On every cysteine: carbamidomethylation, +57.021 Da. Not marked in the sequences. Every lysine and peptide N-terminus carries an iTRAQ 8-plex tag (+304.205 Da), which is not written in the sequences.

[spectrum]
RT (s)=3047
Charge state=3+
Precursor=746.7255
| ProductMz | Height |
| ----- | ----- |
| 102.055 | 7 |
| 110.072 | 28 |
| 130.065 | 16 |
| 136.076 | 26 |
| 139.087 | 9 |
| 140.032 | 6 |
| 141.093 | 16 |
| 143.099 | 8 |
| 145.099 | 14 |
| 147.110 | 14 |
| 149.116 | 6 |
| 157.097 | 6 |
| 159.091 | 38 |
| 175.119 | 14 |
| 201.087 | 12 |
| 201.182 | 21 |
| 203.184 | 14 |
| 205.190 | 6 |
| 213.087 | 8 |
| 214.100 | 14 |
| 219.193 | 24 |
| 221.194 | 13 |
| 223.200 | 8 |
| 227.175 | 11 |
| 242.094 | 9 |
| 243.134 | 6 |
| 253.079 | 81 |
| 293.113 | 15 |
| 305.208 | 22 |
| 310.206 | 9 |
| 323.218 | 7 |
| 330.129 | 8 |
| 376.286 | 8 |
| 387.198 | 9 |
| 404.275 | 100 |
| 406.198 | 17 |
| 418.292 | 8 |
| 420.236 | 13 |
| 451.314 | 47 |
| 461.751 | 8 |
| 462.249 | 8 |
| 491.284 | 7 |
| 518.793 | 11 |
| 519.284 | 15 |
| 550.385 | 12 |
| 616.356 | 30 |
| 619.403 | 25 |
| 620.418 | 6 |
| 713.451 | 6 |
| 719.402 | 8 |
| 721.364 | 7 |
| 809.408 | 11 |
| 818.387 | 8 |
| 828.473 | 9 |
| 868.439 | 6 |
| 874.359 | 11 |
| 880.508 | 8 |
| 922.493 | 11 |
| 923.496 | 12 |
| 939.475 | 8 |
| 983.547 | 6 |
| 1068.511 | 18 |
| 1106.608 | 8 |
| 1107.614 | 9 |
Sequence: DAETFAEWGVDYVK (confidence 99%)
Mods: only the fixed ones; Calculated monoisotopic mass: 2237.1466 Da; Precursor mass error: +3.6 ppm; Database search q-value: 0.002; Observed mass: 2237.155 Da; Order taken from the database: E3-T4, W8-V10
Identified fragments:
102.055,imm E
136.076,imm Y
159.091,imm W
420.236,b1
451.314,y1
491.284,b2
550.385,y2
713.451,y3
721.364,b4
828.473,y4
868.439,b5
939.475,b6
1068.511,b7

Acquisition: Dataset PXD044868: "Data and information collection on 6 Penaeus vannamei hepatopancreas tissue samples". organism=Penaeus vannamei. Experimental condition: material: hepatopancreas; treatment: white spot syndrome virus infection; time: 12 h post infection. Digestion of the proteins employed trypsin. MS instrument: Q Exactive HF.